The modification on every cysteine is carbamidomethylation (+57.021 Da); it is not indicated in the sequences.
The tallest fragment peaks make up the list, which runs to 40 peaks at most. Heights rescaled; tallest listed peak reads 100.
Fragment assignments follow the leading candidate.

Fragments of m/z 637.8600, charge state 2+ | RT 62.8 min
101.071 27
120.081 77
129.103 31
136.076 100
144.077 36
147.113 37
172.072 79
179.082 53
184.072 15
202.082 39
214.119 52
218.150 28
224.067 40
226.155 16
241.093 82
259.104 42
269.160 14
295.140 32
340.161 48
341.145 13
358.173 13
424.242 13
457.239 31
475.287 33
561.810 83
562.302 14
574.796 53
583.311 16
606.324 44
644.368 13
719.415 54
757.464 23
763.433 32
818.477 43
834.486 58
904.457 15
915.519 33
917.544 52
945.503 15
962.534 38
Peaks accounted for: y1 147.11, y2 218.15, y5 475.29, y6 606.32, y7 719.42, y8 818.48, y9 917.54, b1 172.07, b2 259.10, b3 358.17, b4 457.24, y1-H2O 129.10, b2-H2O 241.09, b3-H2O 340.16, b3-NH3 341.15, a1 144.08, imm. Q 101.07
What it could be: {"[Carbamyl]-QSVVVLMGSLAK": "99%"}
Mods: carbamylation on the N-terminus | Elemental formula: C55H99N15O17S | Calculated monoisotopic mass: 1273.7064 Da | Intensity explained: 45% | Backbone bonds with an ion: 9 of 11 | Species: Homo sapiens | Precursor neutral mass: 1273.705 Da | Stretches of unproven order: G8-L10

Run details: Source species: Homo sapiens. The sample: material: lung tissue; clinical group: lung squamous cell carcinoma tumor; method: label-free LC-MS/MS, Q Exactive, basic reversed-phase fractionation; fraction: bRPLC fraction 12. Enzyme used for proteolysis: trypsin. The technique used to fragment the peptides was HCD.